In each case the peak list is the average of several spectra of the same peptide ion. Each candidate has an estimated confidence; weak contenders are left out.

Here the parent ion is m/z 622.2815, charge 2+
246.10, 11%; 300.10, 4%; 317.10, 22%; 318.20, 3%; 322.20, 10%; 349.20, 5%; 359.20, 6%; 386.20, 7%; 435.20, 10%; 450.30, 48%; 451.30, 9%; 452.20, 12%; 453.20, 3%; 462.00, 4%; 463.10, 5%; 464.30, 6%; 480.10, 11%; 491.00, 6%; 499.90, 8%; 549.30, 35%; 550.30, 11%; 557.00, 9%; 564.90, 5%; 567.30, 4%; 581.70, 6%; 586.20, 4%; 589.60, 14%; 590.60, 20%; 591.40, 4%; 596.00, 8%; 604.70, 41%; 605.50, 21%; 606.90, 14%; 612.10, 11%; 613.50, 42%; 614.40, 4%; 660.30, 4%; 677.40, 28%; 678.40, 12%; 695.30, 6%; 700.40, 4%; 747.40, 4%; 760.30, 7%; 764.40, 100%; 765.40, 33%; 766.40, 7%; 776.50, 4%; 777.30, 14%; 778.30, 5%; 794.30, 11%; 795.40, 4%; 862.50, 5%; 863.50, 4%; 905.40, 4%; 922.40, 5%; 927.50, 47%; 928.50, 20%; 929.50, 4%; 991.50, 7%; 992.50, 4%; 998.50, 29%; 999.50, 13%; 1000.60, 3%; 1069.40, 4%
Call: MNAYSQVQM[+15.9949]R
Confidence: confident
Modified residues: oxidation on M9
Molecular formula: C50H82N16O17S2
Theoretical neutral mass: 1242.5485 Da
Explained intensity: 71%
Species: Rattus norvegicus
Interpreted peaks:
764.40 → y(6)
450.30 → y(3)
927.50 → y(7)
613.50 → p-18^2
549.30 → y(4)
765.40 → y(6) M+1
998.50 → y(8)
677.40 → y(5)
317.10 → b(3)
928.50 → y(7) M+1
777.30 → b(7)-17
999.50 → y(8) M+1
678.40 → y(5) M+1
452.20 → a(4)
480.10 → b(4)
794.30 → b(7)
246.10 → b(2)
550.30 → y(4) M+1
322.20 → y(2)
557.00 → y(9)^2
451.30 → y(3) M+1
499.90 → y(8)^2
695.30 → b(6)
464.30 → y(7)^2
778.30 → b(7)-17 M+1
463.10 → b(4)-17
922.40 → b(8)
795.40 → b(7) M+1
776.50 → b(7)-18
660.30 → y(5)-17
905.40 → b(8)-17
747.40 → y(6)-17
1069.40 → b(9)
567.30 → b(5)
300.10 → b(3)-17

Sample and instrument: The origin of the sample is Rattus norvegicus. Fragmented using CID. Fragment masses are of low resolution, good to about 0.5 m/z.